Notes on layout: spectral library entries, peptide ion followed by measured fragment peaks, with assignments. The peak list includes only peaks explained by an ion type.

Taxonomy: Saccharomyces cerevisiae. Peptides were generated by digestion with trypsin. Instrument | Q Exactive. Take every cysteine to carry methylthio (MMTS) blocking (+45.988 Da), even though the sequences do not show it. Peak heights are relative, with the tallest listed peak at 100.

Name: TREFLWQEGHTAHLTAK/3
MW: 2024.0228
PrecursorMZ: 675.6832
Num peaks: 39
147.113 51 y1
159.092 77 W immonium
197.128 11 internal LT-H2O
201.123 13 y2-NH3
215.139 51 internal LT
218.150 61 y2
241.130 15 b2-NH3
251.150 13 internal HL
319.198 47 y3
417.218 8 b6++
432.282 19 y4
439.745 16 y8++
468.255 16 y9++
534.267 22 b4
569.340 21 y5
619.358 15 a5
640.374 24 y6
642.810 15 b10++
647.349 100 b5
669.679 24 precursor-H2O+++
693.331 17 b11++
719.849 13 b12-H2O++
720.352 15 b12-H2O++ isotope
728.850 15 b12++
741.424 49 y7
788.380 13 b13-H2O++
797.382 36 b13++
805.433 14 a6
833.432 64 b6
878.486 22 y8
895.442 18 b15-H2O++
935.503 40 y9
961.484 35 b7
1046.527 17 y10-H2O
1064.541 43 y10
1090.531 37 b8
1147.555 48 b9
1175.586 13 y11-NH3
1456.702 19 b12
Chance of being right: 0.99

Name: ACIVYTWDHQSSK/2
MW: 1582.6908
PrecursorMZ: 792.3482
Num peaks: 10
110.071 100 H immonium
129.102 85 y1-H2O
130.085 15 y1-NH3
136.075 61 Y immonium
147.112 22 y1
221.041 28 b2
334.125 69 b3
586.290 22 y5
988.446 56 y8
1151.505 58 y9
Chance of being right: 0.90

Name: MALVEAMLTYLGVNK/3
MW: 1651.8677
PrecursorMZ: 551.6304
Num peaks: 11
129.102 18 y1-H2O
136.076 100 Y immonium
175.089 31 a2
203.084 48 b2
244.130 16 y2-NH3
261.155 60 y2
417.244 71 y4
530.328 71 y5
615.317 76 b6
693.388 60 y6
794.435 86 y7
Chance of being right: 0.99

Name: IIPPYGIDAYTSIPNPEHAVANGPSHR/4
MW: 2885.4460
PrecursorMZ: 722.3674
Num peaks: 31
199.180 39 a2
227.175 16 b2
358.176 7 internal PPY
435.196 6 internal PEHA
438.197 7 internal PNPE
494.909 8 y14+++
495.242 8 y14+++ isotope
496.263 6 y4
523.268 13 y10++
528.283 14 internal PPYGI
534.265 6 internal PEHAV
553.283 37 y5
575.256 9 internal PNPEH
627.803 6 y12-NH3++
636.315 39 y12++
636.811 43 y12++ isotope
643.307 22 internal PPYGID
646.293 11 internal PNPEHA
667.328 11 y6
693.336 7 y13++
733.348 9 y14-NH3++
738.363 21 y7
741.863 80 y14++
742.360 100 y14++ isotope
837.433 19 y8
887.429 7 y25+++
892.448 7 y17++
908.466 21 y9
940.516 6 b9
1045.527 18 y10
1271.623 14 y12
Chance of being right: 0.99

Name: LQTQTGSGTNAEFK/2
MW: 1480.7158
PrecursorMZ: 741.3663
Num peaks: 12
129.102 17 y1-H2O
225.122 34 b2-NH3
230.112 53 internal QT
242.148 100 b2
294.179 36 y2
343.195 11 b3
766.368 35 y7
853.399 35 y8
910.424 60 y9
1011.474 90 y10
1122.508 18 y11-NH3
1240.573 92 y12
Chance of being right: 0.99